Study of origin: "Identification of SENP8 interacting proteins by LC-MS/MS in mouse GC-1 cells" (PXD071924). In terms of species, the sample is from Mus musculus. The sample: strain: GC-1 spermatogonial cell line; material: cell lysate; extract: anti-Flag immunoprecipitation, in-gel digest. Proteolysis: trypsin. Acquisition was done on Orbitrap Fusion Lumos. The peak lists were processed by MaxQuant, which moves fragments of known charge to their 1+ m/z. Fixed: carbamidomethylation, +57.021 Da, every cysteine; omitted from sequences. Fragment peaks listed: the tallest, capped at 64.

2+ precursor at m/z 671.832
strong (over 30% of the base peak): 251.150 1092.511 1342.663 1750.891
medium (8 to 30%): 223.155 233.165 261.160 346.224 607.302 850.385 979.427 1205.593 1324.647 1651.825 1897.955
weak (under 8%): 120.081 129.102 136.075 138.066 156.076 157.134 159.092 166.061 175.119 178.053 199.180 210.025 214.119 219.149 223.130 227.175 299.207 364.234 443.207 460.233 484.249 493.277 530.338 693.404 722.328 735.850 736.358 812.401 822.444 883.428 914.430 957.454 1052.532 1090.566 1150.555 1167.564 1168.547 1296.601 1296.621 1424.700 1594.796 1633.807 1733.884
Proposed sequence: HLIEQDFPGMR (confidence 0.99)
Modified residues: none | Molecular formula: C59H91N17O17S | Calculated monoisotopic mass: 1341.6500 Da | Matched intensity: 68% | Bond coverage: 8 of 10 | Protein's organism: Mus musculus | Observed mass: 1341.649 Da | Stretches of unproven order: P8-M10
Peaks accounted for:
- y1, 175.12
- y4, 460.23
- y5, 607.30
- y6, 722.33
- y7, 850.39
- y8, 979.43
- y9, 1092.51
- y10, 1205.59
- b2, 251.15
- b3, 364.23
- b4, 493.28
- b6, 736.36
- b7, 883.43
- b10, 1168.55
- y4-NH3, 443.21
- b3-H2O, 346.22
- a2, 223.16
- prec, 1342.66
- int(LI-CO), 199.18
- int(LI), 227.18
- F immonium, 120.08